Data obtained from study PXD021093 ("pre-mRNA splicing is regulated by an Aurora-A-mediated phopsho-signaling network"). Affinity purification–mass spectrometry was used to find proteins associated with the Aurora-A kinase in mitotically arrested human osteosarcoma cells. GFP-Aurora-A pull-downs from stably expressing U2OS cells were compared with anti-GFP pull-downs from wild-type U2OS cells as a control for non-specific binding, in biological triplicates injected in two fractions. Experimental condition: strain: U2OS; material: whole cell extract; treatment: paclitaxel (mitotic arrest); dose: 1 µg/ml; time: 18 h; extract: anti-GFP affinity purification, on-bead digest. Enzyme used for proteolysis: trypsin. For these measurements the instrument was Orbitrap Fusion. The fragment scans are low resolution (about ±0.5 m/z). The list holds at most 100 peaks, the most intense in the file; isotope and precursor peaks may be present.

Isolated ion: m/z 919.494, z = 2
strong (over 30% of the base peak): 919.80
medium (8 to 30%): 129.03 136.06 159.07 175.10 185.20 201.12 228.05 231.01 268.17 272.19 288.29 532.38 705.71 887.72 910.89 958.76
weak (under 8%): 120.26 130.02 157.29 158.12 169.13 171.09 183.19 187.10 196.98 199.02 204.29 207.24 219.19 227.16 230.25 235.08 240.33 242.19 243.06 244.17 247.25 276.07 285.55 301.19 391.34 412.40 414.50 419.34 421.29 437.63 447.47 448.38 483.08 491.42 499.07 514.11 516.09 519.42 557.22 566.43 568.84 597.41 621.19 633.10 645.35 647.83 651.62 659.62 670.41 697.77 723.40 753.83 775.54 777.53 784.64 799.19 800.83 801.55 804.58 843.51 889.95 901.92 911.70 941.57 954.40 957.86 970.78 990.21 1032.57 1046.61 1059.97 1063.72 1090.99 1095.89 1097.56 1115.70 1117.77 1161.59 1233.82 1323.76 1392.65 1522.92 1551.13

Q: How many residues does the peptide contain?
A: 15 residues.

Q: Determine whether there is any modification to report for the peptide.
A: Negative.

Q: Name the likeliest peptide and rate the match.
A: LASFLKDFDREVEIR, almost certain, 99%

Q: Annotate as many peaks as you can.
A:
- 175.10: y1+
- 288.29: y2+
- 910.89: precursor-H2O++
- 532.38: b5+
- 272.19: b3+
- 185.20: b2+
- 645.35: y5+
- 775.54: b7+
- 244.17: a3+
- 120.26: Imm-F
- 597.41: b10++
- 1063.72: y8+
- 158.12: y1-NH3+
- 419.34: b4+
- 801.55: y6+
- 519.42: b9++
- 157.29: a2+
- 1046.61: y8-NH3+
- 391.34: a4+

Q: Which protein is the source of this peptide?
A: Borealin (CDCA8, Q53HL2), residues 21 to 35.